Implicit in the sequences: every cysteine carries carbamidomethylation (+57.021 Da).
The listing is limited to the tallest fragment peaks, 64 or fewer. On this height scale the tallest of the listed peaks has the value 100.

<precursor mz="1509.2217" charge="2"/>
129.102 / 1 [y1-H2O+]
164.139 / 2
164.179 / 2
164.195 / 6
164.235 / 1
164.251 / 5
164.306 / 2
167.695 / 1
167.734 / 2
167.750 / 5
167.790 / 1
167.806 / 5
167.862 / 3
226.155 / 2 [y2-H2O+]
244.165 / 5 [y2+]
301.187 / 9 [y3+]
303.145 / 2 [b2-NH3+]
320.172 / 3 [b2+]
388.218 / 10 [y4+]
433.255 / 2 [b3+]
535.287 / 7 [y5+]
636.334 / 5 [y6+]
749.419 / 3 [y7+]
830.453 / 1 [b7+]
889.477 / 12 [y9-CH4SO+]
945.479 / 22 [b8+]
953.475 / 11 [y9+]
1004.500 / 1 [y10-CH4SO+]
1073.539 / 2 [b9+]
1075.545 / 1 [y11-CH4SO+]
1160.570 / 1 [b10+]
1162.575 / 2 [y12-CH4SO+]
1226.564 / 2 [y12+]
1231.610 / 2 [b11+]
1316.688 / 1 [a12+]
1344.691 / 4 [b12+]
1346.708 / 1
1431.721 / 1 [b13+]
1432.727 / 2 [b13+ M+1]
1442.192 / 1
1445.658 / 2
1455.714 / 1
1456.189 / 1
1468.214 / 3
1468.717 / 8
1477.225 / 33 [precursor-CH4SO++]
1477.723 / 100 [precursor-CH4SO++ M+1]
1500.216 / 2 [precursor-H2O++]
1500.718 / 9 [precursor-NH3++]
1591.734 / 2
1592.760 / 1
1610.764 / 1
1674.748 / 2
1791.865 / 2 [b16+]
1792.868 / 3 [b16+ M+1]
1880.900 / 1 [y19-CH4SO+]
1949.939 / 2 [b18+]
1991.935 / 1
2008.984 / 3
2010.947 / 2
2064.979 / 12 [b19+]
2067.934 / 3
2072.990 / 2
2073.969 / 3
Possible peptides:
* YRLPSNVDQSALSCSLSADGM(+15.99)LTFSGPK, probability 0.99
Modifications: oxidation on M21; Source protein: Alpha-crystallin A chain (CRYAA, P02470); Residues: 118-145; Organism: Bos taurus; Precursor neutral mass: 3016.429 Da; Stretches of unproven order: Y1-R2, P4-V7, C14-L16, S17-A18, G20-M21, P27-K28

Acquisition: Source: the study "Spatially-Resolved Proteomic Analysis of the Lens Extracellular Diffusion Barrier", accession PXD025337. Taxon: Bos taurus. Conditions of this sample: material: lens cortex (laser capture microdissected). The protease used was trypsin. Instrument: Q Exactive Plus; fragmentation: HCD.